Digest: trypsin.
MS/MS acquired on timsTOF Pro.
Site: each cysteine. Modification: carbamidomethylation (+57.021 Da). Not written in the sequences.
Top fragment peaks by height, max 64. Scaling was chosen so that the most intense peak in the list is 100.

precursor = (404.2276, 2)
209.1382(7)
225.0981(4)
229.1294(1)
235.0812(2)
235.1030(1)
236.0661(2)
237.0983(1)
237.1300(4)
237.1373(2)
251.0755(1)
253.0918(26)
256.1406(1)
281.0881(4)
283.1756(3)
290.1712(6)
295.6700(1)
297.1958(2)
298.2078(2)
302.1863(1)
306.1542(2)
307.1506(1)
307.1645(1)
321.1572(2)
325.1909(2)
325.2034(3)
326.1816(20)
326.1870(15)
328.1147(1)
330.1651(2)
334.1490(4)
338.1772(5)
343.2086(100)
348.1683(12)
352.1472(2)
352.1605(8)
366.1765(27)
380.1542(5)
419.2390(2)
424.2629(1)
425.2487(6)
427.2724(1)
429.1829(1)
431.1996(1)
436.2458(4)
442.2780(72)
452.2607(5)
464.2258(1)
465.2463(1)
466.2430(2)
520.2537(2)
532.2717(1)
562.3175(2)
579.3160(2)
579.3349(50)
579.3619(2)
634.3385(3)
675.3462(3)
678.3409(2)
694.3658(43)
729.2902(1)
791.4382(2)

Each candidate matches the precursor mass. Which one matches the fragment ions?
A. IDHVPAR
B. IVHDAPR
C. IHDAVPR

Option A. Compare the matched b and y ions: 7 for A, 3 for B and 3 for C.

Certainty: 0.99
Explained peaks: {"343.21": "y3", "442.28": "y4", "579.33": "y5", "290.17": "y5^2", "694.37": "y6", "366.18": "b3", "465.25": "b4", "229.13": "y2-17", "326.18": "y3-17", "424.26": "y4-18", "425.25": "y4-17", "348.17": "b3-18", "225.10": "DH-28 internal", "253.09": "DH internal", "352.16": "DHV internal"}